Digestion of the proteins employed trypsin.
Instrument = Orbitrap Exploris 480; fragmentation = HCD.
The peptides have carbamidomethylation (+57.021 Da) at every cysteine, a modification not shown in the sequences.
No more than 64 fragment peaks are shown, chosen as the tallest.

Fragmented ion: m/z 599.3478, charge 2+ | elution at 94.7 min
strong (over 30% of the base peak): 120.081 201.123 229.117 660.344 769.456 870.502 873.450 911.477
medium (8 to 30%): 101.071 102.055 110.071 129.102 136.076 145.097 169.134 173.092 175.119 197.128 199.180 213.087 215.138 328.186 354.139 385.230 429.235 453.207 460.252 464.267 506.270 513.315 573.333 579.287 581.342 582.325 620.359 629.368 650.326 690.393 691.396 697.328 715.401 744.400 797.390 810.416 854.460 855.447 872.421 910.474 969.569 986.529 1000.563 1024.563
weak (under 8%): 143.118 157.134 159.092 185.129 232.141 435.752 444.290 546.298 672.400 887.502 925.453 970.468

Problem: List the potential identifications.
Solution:
- DLVTPVLPTSR | 99%

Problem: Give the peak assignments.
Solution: 175.119 -> y1; 201.123 -> a2; 229.117 -> b2; 328.186 -> b3; 385.230 -> y7 2+; 429.235 -> b4; 435.752 -> y8 2+; 460.252 -> y4; 573.333 -> y5; 672.400 -> y6; 769.456 -> y7; 870.502 -> y8; 969.569 -> y9
Apparently also in the isolation window: SHEVPFILEDGQIVGR (3+, m/z 599.31): 232.141 -> y2; 354.139 -> b3; 444.290 -> y4; 453.207 -> b4; 629.368 -> y6; 697.328 -> b6; 744.400 -> y7; 810.416 -> b7; 986.529 -> y9